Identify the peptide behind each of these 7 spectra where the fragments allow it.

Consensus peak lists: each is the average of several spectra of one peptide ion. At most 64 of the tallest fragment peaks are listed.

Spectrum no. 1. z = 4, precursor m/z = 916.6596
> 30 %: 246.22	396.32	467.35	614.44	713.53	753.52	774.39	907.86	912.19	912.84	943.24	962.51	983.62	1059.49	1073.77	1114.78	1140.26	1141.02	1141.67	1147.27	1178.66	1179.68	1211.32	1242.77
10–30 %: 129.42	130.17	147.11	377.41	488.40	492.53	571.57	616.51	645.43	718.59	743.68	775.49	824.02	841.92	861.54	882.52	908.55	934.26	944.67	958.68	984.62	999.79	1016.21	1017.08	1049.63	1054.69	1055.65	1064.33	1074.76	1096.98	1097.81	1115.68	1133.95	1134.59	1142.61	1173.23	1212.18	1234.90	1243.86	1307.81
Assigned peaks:
147.11,y1 +K
246.22,y2 +V
488.40,y4 +LE
616.51,y5 +Q
753.52,y6 +H
377.41,y6 2+
882.52,y7 +E
983.62,y8 +T
492.53,y8 2+
1054.69,y9 +A
1141.67,y10 +S
571.57,y10 2+
1242.77,y11 +T
1179.68,y20 2+
645.43,b6
774.39,b7 +E
861.54,b8 +S
962.51,b9 +T
1049.63,b10 +S
1178.66,b11 +E
718.59,b13 2+ +QE
958.68,b17 2+
1016.21,b18 2+ +D
1073.77,b19 2+ +D
1147.27,b20 2+ +F
841.92,b22 3+ +Q[+0.9840]T
1140.26,b30 3+
912.19,precursor-H2O 4+
775.49,b7 13C
984.62,y8 13C
1142.61,y10 13C
Interpretation: GREQSSESTSEQETELHDDFQ[+0.9840]TSATEHQLEVK (low, 55%); alternatively GREQSSESTSEQ[+0.9840]ETELHDDFQTSATEHQLEVK (low, 45%)
The site of the modification is ambiguous.

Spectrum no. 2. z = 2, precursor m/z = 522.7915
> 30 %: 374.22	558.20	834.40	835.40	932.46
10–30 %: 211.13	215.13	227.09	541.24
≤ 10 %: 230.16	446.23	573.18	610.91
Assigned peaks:
374.22,y3 +INK
834.40,y7
211.13,b2 +IP
558.20,b5 +DMT
541.24,b5-NH3
835.40,y7 13C
Interpretation: IPDMTIINK (fairly high, 90%)

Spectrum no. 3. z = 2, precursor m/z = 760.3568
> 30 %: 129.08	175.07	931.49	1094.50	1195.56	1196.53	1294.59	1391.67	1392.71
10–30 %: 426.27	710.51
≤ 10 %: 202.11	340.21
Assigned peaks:
175.07,y1 +R
931.49,y7
1094.50,y8 +Y
1195.56,y9 +T
1294.59,y10 +V
1391.67,y11 +P
426.27,b4
1196.53,y9 13C
1392.71,y11 13C
Interpretation: KPVTYTFDDYDR (high, 99%)

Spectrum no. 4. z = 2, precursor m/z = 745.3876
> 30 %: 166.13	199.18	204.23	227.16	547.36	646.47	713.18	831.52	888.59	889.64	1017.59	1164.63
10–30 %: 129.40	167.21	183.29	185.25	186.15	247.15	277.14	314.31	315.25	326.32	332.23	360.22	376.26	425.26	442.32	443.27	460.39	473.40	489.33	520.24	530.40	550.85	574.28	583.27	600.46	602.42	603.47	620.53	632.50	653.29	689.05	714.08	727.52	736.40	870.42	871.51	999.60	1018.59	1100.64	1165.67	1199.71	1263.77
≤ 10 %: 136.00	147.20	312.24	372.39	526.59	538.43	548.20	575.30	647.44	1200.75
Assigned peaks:
147.20,y1 +K
204.23,y2 +G
332.23,y3 +Q
460.39,y4 +Q
547.36,y5 +S
646.47,y6 +V
831.52,y8 +GQ
888.59,y9 +G
1017.59,y10 +E
1164.63,y11 +M[+15.9949]
1263.77,y12 +V
632.50,y12 2+
689.05,y13 2+ +L
227.16,b2 +IL
326.32,b3 +V
473.40,b4 +M[+15.9949]
602.42,b5 +E
186.15,y2-H2O
314.31,y3-H2O
442.32,y4-H2O
443.27,y4-NH3
871.51,y9-NH3
999.60,y10-H2O
199.18,a2
736.40,precursor-H2O 2+
548.20,y5 13C
647.44,y6 13C
889.64,y9 13C
1018.59,y10 13C
1165.67,y11 13C
Interpretation: ILVM[+15.9949]EGGQVSQQGK (high, 99%)

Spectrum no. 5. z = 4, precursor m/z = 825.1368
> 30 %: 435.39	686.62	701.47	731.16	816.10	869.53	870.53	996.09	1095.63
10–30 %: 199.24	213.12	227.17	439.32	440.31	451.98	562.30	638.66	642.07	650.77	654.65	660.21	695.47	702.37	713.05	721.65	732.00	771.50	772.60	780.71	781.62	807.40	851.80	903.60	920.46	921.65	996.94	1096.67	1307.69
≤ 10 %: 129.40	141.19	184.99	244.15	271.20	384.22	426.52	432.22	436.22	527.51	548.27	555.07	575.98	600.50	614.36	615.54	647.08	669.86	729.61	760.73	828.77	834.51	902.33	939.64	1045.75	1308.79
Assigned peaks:
440.31,y4
527.51,y5 +S
614.36,y6 +S
701.47,y7 +S
772.60,y8 +A
869.53,y9 +P
435.39,y9 2+
1095.63,y11 +PE
1307.69,y13 +PD
834.51,y17 2+
562.30,b5
920.46,b9
695.47,b14 2+
731.16,b15 2+ +A
780.71,b16 2+ +V
816.10,b17 2+ +A
851.80,b18 2+ +A
996.09,b21 2+ +SDS
702.37,y7 13C
870.53,y9 13C
921.65,b9 13C
1096.67,y11 13C
1308.79,y13 13C
Interpretation: HHDTAPSSSPLSTAAVAASDSPDPEPASSSPAPR (fairly high, 90%)

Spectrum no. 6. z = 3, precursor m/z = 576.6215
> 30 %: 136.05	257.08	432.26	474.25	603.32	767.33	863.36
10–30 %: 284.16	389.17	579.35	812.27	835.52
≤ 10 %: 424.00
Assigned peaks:
474.25,y4
603.32,y5 +E
863.36,b8
432.26,b8 2+
257.08,a2
136.05,Y immonium
Interpretation: FHPHGDTAVYESLVR (low, 60%); alternatively something else (low, 40%)

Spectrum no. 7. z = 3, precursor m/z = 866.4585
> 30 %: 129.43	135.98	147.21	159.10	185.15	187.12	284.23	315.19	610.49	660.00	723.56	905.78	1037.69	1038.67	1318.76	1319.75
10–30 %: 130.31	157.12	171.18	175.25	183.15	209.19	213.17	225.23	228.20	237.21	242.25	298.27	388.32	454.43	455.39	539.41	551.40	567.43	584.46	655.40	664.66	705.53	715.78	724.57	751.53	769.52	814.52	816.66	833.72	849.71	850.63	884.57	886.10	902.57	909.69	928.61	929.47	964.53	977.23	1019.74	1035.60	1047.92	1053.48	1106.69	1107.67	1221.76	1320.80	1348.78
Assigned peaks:
147.21,y1 +K
388.32,y4 +AAV
551.40,y5 +Y
850.63,y8 +DAI
964.53,y9 +N
1035.60,y10 +A
1106.69,y11 +A
1221.76,y12 +D
1318.76,y13 +P
660.00,y13 2+
298.27,b3 +IPS
454.43,b5 +VG
567.43,b6 +L
284.23,b6 2+
723.56,b8 +GV
909.69,b9 +W
1037.69,b10 +Q
705.53,b8-H2O
1019.74,b10-H2O
183.15,a2
539.41,a6
135.98,Y immonium
159.10,W immonium
1038.67,b10 13C
1319.75,y13 13C
Interpretation: IPSVGLGVWQIQ[+0.9840]PDAANDAIYAAVK (medium, 70%); alternatively IPSVGLGVWQ[+0.9840]IQPDAANDAIYAAVK (very low, 25%)
The site of the modification is ambiguous.

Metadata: Origin (species): Zea mays. The peptide ions were fragmented by HCD. Low-resolution MS/MS; allow 0.5 m/z on fragment masses.